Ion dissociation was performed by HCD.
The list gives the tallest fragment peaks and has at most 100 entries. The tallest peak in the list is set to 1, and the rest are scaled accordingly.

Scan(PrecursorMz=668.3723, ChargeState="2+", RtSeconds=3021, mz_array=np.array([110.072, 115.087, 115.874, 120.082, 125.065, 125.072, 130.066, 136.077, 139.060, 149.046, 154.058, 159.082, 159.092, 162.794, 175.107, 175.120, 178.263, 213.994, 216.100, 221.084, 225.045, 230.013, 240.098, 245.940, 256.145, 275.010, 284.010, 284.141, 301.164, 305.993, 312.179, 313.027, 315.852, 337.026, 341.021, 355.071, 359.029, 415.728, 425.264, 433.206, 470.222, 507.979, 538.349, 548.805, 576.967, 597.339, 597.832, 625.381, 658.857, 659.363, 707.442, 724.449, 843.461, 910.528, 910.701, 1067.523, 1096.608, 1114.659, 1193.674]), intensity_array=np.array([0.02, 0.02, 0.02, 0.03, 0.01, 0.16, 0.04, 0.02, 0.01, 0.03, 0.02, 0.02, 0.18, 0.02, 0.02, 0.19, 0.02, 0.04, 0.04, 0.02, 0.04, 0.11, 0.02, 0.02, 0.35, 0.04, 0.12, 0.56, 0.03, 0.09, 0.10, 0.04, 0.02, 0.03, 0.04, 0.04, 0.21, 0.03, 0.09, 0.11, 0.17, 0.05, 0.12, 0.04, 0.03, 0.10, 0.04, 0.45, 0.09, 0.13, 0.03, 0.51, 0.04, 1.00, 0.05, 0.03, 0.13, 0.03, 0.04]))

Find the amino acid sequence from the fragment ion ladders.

The 2+ precursor ion, m/z 668.3723, has neutral mass 1334.730 Da.

y series read C-terminus first; origin at water plus a proton (19.018):
y1 175.120: +156.102 = R
y2 312.179: +137.059 = H
y3 425.264: +113.085 = L/I
y4 538.349: +113.085 = L/I
y5 625.381: +87.032 = S
y6 724.449: +99.068 = V
y7 910.528: +186.079 = W
y8 1096.608: +186.080 = W
Whole peptide (MH+) minus the last y ion: 239.13 = unidentified residues

From these steps alone: [239.13 Da]WWVSLLHR. Each L may be isoleucine.

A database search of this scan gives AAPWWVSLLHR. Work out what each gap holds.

Gap 239.13 -> AAP (239.127)
Total: 1334.725 Da calculated, 1334.730 Da from the precursor.

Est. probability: 99%
Peak labels: 175.120 [y1], 312.179 [y2], 425.264 [y3], 538.349 [y4], 625.381 [y5], 724.449 [y6], 910.528 [y7], 1096.608 [y8], 548.805 [y8^2], 597.339 [y9^2], 125.072 [b2-18], 115.087 [a2], 659.363 [precursor-18^2], 256.145 [internal PW-28], 284.141 [internal PW], 470.222 [internal PWW], 110.072 [imm H], 159.092 [imm W]